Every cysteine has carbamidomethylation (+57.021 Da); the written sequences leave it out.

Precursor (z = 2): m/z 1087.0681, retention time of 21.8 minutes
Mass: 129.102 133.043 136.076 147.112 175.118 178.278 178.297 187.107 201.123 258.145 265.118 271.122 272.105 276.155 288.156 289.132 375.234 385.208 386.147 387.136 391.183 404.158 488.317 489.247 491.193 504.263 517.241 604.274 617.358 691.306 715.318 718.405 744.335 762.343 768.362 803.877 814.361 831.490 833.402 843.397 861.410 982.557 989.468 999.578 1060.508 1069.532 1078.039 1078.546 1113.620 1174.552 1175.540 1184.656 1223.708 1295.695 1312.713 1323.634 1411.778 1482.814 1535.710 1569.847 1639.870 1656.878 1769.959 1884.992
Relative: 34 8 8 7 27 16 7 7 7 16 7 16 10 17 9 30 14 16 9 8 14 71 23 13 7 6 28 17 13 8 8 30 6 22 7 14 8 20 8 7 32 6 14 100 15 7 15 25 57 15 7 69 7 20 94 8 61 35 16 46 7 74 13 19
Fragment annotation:
* 999.578 = y9
* 1312.713 = y12
* 1656.878 = y16
* 404.158 = b3
* 1184.656 = y11
* 1411.778 = y13
* 1113.620 = y10
* 1569.847 = y15
* 1482.814 = y14
* 861.410 = b8
* 289.132 = b2
* 718.405 = y6
* 517.241 = b4
* 175.118 = y1
* 1078.546 = precursor-NH3++
* 488.317 = y4
* 762.343 = b7
* 831.490 = y7
* 1295.695 = y12-NH3
* 1884.992 = y18
* 604.274 = b5
* 258.145 = internal SAV
* 271.122 = b2-H2O
* 1174.552 = b11
* 1060.508 = b10
* 375.234 = y3
* 989.468 = b9
* 1769.959 = y17
* 489.247 = a4
* 617.358 = y5
* 272.105 = b2-NH3
* 288.156 = internal ISS
* 386.147 = b3-H2O
* 387.136 = b3-NH3
* 133.043 = a1
* 691.306 = b6
* 1639.870 = y16-NH3
* 201.123 = internal IS
* 982.557 = y9-NH3
* 744.335 = b7-H2O
Proposed peptides:
#1 CKDISSAVQANPALTELSLR, 99%
Mods: only the fixed ones | Formula: C91H157N27O32S | Matched intensity: 81% | Cleavages seen: 16 of 19 | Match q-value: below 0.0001 | Protein's organism: Mus musculus | Order not shown by the fragments: C1-K2, P12-A13, S18-L19

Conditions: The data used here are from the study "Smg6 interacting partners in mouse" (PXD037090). The sample comes from Mus musculus. Sample details: material: chromatoid body from testis; genotype: Smg6 germ-cell conditional knockout (Ngn3-Cre); extract: DDX4 immunoprecipitation (chromatoid body isolation). Digestion protease: trypsin. How were the spectra acquired? On LTQ Orbitrap Elite, using HCD.